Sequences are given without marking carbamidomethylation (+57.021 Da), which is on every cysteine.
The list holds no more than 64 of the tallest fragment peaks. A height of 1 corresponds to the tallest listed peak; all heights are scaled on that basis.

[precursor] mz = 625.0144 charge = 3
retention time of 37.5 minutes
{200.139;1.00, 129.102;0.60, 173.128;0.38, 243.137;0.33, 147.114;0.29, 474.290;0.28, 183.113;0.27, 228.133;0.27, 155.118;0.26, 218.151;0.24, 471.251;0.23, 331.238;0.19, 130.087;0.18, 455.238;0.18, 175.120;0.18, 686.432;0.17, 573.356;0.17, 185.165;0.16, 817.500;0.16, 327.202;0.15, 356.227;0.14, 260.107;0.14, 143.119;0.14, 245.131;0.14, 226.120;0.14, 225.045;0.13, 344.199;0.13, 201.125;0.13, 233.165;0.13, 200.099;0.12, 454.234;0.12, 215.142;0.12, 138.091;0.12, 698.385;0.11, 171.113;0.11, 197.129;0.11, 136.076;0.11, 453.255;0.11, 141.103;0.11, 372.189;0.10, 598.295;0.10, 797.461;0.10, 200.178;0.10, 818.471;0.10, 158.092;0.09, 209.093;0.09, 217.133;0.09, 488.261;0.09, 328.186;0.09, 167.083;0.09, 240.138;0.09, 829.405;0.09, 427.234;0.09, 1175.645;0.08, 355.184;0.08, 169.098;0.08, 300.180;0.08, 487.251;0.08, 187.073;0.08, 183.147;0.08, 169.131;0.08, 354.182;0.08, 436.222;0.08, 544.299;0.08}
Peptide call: NLVNKEVMQMLVE(+14.02)LAK, 90%
Modifications: methylation on E13 | Molecular formula: C82H145N21O24S2 | Precursor mass error: +0.1 ppm | Matched intensity: 43% | Backbone bonds with an ion: 11 of 15 | Observed mass: 1872.021 Da | Order not shown by the fragments: N1-L2, N4-E6, M8-Q9
Peak assignments:
{200.139;1.00 a2, 129.102;0.60 y1-18, 173.128;0.38 unknown, 243.137;0.33 unknown, 147.114;0.29 y1, 474.290;0.28 y4, 183.113;0.27 unknown, 228.133;0.27 b2, 155.118;0.26 unknown, 218.151;0.24 y2, 471.251;0.23 unknown, 331.238;0.19 y3, 130.087;0.18 y1-17, 455.238;0.18 unknown, 175.120;0.18 unknown, 686.432;0.17 y6, 573.356;0.17 y5, 185.165;0.16 unknown, 817.500;0.16 y7, 327.202;0.15 b3, 356.227;0.14 unknown, 260.107;0.14 unknown, 143.119;0.14 unknown, 245.131;0.14 unknown, 226.120;0.14 unknown, 225.045;0.13 unknown, 344.199;0.13 internal MLV, 201.125;0.13 y2-17, 233.165;0.13 unknown, 200.099;0.12 unknown, 454.234;0.12 unknown, 215.142;0.12 unknown, 138.091;0.12 unknown, 698.385;0.11 b6, 171.113;0.11 unknown, 197.129;0.11 unknown, 136.076;0.11 unknown, 453.255;0.11 unknown, 141.103;0.11 unknown, 372.189;0.10 internal NKE, 598.295;0.10 unknown, 797.461;0.10 b7, 200.178;0.10 unknown, 818.471;0.10 unknown, 158.092;0.09 unknown, 209.093;0.09 unknown, 217.133;0.09 unknown, 488.261;0.09 unknown, 328.186;0.09 internal E(+14.02)LA, 167.083;0.09 unknown, 240.138;0.09 unknown, 829.405;0.09 unknown, 427.234;0.09 unknown, 1175.645;0.08 y10, 355.184;0.08 unknown, 169.098;0.08 unknown, 300.180;0.08 unknown, 487.251;0.08 unknown, 187.073;0.08 unknown, 183.147;0.08 unknown, 169.131;0.08 unknown, 354.182;0.08 unknown, 436.222;0.08 unknown, 544.299;0.08 unknown}

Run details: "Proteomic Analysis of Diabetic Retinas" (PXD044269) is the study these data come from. Sample: Mus musculus. Conditions of this sample: strain: C57BL/6J; material: retina; extract: global proteome (no glycan enrichment). Enzymatic digestion was performed using trypsin. MS2 spectra: HCD, acquired on LTQ Orbitrap Velos.